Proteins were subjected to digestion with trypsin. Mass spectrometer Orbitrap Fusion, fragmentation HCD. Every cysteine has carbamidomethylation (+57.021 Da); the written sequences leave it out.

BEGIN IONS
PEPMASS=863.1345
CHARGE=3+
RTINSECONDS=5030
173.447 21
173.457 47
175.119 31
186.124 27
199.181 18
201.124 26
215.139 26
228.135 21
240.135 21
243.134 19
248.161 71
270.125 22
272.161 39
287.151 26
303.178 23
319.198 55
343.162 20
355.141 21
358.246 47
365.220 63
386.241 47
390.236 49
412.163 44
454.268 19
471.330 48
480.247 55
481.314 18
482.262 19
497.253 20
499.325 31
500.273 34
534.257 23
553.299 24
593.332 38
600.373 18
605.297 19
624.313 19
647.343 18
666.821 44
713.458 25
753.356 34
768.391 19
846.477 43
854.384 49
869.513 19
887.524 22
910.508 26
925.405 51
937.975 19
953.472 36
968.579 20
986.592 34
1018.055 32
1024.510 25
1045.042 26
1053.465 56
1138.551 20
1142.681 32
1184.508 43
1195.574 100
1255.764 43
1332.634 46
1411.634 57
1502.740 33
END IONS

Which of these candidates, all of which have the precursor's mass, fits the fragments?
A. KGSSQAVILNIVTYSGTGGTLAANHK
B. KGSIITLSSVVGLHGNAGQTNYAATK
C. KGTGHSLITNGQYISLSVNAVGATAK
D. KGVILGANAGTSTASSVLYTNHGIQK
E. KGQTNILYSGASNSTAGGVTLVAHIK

It is B, KGSIITLSSVVGLHGNAGQTNYAATK. b and y ions with a match: 1 for A, 26 for B, 3 for C, 1 for D and 1 for E.

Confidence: 99%
Explained peaks:
b(2): 186.12
SI internal: 201.12
IT internal: 215.14
y(2): 248.16
y(3): 319.20
a(4): 358.25
b(4): 386.24
y(4): 390.24
a(5): 471.33
b(5)-H2O: 481.31
b(5): 499.33
y(5): 553.30
b(6): 600.37
y(13)++: 666.82
b(7): 713.46
y(7): 768.39
b(18)++: 846.48
b(9)-H2O: 869.51
b(9): 887.52
b(19)++: 910.51
y(19)++: 937.98
y(9): 953.47
b(10)-H2O: 968.58
b(10): 986.59
b(21)++: 1018.06
y(10): 1024.51
y(21)++: 1045.04
y(11): 1138.55
b(12): 1142.68
y(12): 1195.57
b(13): 1255.76
y(13): 1332.63
y(15): 1502.74